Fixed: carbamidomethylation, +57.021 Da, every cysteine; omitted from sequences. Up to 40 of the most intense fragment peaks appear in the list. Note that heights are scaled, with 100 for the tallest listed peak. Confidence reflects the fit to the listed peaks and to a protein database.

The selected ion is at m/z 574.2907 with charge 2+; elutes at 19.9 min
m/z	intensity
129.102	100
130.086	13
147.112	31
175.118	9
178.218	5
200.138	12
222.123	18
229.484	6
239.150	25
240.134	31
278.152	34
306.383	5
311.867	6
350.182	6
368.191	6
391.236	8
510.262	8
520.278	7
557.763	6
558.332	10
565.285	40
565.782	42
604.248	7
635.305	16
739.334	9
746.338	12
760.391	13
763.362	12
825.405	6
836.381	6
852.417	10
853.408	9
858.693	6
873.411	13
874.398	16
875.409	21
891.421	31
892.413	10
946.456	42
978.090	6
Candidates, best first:
1. QKQQDEIMK [0.99]
PTMs: none; Chemical formula: C47H82N14O17S; Monoisotopic mass: 1146.5703 Da; Protein match: Glutamyl-tRNA synthetase (Fjoh_1005, A5FL88); Position in protein: 533-541; Order taken from the database: none
Annotation: [(129.102, "y1-H2O"), (130.086, "y1-NH3"), (147.112, "y1"), (239.150, "b2-H2O"), (240.134, "b2-NH3"), (278.152, "y2"), (368.191, "b3-NH3"), (391.236, "y3"), (510.262, "y8^2+"), (520.278, "y4"), (565.285, "p-H2O^2+"), (565.782, "p-NH3^2+"), (635.305, "y5"), (739.334, "b6-H2O"), (746.338, "y6-NH3"), (763.362, "y6"), (852.417, "b7-H2O"), (853.408, "b7-NH3"), (873.411, "y7-H2O"), (874.398, "y7-NH3"), (891.421, "y7")]

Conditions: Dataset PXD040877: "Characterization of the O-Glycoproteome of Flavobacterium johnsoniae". Sample organism: Flavobacterium johnsoniae UW101. Conditions of this sample: strain: UW101; extract: SDS-PAGE gel bands, trypsin digest. The peptides come from proteins digested with trypsin. Data were collected on Orbitrap Fusion Lumos.